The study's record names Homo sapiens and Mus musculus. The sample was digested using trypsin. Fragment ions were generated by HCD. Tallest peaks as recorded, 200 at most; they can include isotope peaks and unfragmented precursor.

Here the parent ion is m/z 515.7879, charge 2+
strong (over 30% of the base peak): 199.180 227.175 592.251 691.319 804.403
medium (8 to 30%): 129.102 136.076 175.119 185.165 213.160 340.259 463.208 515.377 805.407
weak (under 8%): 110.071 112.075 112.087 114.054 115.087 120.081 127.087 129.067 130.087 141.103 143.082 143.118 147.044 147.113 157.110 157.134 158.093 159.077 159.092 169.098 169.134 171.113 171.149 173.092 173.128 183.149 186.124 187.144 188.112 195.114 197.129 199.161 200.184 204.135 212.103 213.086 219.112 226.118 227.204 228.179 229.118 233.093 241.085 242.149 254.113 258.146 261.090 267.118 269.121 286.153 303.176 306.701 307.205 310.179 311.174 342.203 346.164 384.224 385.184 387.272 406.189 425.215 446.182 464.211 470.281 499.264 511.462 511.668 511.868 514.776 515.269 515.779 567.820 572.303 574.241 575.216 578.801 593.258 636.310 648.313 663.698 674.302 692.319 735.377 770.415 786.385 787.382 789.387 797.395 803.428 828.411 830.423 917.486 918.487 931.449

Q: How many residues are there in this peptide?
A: The peptide is 9 residues long.

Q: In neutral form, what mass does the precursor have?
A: A neutral mass of 1029.561 Da follows from (m/z − 1.00728) × 2.

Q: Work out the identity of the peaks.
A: 175.119 (y1) | 303.176 (y2) | 406.189 (y3) | 463.208 (y4) | 592.251 (y5) | 691.319 (y6) | 346.164 (y6^2+) | 804.403 (y7) | 917.486 (y8) | 227.175 (b2) | 340.259 (b3) | 157.110 (y1-H2O) | 158.093 (y1-NH3) | 286.153 (y2-NH3) | 446.182 (y4-NH3) | 574.241 (y5-H2O) | 786.385 (y7-H2O) | 787.382 (y7-NH3) | 199.180 (a2) | 185.165 (internal-IV-CO) | 213.160 (internal-IV) | 229.118 (internal-VE) | 342.203 (internal-IVE) | 112.087 (imm. R-NH3) | 200.184 (a2 iso1) | 228.179 (b2 iso1) | 464.211 (y4 iso1) | 593.258 (y5 iso1) | 692.319 (y6 iso1) | 805.407 (y7 iso1) | 918.487 (y8 iso1)

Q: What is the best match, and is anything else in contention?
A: LIIVEGCQR
Confidence: 0.99

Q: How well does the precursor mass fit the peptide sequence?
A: The error is -2.8 ppm relative to the theoretical m/z of 515.7893.

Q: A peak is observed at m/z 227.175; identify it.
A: That peak, m/z 227.175, is b2: the first 2 residues (LI), charge 1+.

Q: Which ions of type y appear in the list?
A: y1, y2, y3, y4, y5, y6, y7 and y8.